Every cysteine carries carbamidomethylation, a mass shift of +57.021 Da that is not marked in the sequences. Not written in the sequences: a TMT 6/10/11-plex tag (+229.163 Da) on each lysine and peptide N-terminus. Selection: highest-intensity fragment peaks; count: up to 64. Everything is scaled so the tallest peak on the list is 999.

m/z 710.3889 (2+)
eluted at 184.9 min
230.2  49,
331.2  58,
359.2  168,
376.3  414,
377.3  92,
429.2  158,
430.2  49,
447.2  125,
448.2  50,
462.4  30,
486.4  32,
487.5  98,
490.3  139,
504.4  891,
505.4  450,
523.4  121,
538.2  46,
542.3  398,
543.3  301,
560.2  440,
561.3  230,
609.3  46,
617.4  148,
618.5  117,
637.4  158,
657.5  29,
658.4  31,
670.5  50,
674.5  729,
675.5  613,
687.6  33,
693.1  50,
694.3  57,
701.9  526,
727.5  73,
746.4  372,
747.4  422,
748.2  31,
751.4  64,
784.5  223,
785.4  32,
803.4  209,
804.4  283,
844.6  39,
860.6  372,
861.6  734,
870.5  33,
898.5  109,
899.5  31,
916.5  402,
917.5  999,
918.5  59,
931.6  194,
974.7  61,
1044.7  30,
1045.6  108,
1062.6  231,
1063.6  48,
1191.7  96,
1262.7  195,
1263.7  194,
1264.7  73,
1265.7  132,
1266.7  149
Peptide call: EEEEGAVAK [leaning, 75%]
Observed mass: 1418.763 Da
Ion assignments: {"376.3": "y1", "447.2": "y2", "617.4": "y4", "674.5": "y5", "359.2": "b1", "746.4": "b4", "657.5": "y5-NH3", "331.2": "a1", "803.4": "b5 or y6", "377.3": "y1 13C", "448.2": "y2 13C"}

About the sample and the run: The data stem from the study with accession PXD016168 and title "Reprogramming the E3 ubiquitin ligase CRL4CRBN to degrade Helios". This one is from Homo sapiens. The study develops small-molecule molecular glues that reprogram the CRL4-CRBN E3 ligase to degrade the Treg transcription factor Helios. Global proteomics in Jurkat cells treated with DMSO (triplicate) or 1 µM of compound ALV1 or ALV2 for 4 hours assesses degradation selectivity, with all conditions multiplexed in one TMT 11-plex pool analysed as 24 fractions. Sample conditions: run type: fraction series; strain: Jurkat; material: cells; health: T-cell acute lymphoblastic leukemia cell line; time: 4 hours; tmt channels: vehicle (DMSO) x3, ALV1 1 µM, ALV2 1 µM; fraction: 13. The sample was digested using trypsin. Instrument: Orbitrap Fusion Lumos (fragmentation by CID). The fragment scans are low resolution (about ±0.5 m/z).